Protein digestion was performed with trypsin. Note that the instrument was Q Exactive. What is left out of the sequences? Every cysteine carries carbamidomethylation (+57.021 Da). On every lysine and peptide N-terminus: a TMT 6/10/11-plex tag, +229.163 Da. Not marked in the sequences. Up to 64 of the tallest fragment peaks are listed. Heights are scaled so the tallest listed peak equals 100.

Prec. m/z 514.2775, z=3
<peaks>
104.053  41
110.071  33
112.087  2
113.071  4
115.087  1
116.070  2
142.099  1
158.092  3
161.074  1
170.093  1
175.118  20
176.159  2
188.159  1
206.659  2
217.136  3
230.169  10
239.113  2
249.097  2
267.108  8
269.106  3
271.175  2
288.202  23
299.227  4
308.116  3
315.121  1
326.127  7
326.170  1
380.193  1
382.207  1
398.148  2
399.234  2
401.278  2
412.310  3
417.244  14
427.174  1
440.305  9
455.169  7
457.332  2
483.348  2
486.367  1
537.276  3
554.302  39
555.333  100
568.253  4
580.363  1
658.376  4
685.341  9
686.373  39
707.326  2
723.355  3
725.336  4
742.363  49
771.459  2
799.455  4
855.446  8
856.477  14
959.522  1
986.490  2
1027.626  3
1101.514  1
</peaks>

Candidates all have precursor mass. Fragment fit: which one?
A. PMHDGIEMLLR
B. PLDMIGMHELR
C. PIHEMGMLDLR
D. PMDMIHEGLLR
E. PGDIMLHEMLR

Candidate B. Compare the matched b and y ions: 2 for A, 14 for B, 4 for C, 2 for D and 4 for E.

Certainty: confident
Ion assignments:
y1: 175.118
y2: 288.202
y3: 417.244
y4: 554.302
y5: 685.341
y6: 742.363
y7: 855.446
y8: 986.490
y9: 1101.514
b2: 440.305
b3: 555.333
b4: 686.373
b5: 799.455
b6: 856.477
y1-NH3: 158.092
y2-NH3: 271.175
y3-H2O: 399.234
y4-NH3: 537.276
y6-NH3: 725.336
a1: 299.227
a2: 412.310
a4: 658.376
a5: 771.459
HE-CO internal: 239.113
HE-H2O internal: 249.097
HE internal: 267.108
MH internal: 269.106
GMH internal: 326.127
HEL internal: 380.193
MHE internal: 398.148
GMHE internal: 455.169
immonium M: 104.053
immonium H: 110.071
immonium R-NH3: 112.087
whole tag: 230.169